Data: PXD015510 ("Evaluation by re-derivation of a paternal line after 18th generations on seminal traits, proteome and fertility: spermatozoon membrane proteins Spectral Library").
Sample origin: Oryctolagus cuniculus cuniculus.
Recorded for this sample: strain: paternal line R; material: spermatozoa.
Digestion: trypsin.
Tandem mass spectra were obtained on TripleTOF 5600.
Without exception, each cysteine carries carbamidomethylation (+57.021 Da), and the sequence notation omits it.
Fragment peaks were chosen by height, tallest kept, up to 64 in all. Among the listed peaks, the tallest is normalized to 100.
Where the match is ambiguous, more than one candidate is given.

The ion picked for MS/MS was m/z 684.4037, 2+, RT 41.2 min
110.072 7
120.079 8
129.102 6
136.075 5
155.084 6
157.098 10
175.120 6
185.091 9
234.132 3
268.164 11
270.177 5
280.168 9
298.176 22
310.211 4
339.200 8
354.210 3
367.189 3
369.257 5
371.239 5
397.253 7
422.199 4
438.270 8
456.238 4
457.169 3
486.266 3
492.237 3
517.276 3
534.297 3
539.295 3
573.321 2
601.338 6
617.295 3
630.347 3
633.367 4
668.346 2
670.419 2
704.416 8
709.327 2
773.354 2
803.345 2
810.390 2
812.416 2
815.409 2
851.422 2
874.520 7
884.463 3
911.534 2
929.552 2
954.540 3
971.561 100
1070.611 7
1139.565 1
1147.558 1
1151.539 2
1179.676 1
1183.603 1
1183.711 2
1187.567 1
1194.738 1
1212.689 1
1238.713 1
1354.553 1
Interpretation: SPLVPGLAVYPVR - almost certain, 99%
Bonds covered: 9 of 12; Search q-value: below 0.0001; From protein: Nucleoporin 210 like (NUP210L, G1T214); Residues: 1740-1752; Species: Oryctolagus cuniculus; Measured neutral mass: 1366.793 Da; Residues the ladder does not order: S1-P2, G6-L7, P11-V12
Interpreted peaks:
136.075 Y immonium
157.098 a2
175.120 y1
185.091 b2
268.164 int PGL
270.177 a3
280.168 b3-18
298.176 b3
310.211 int PLV
339.200 int PGLA
354.210 y3-17
371.239 y3
438.270 int PGLAV
517.276 y4-17
534.297 y4
633.367 y5
704.416 y6
874.520 y8
954.540 y9-17
971.561 y9
1183.711 y11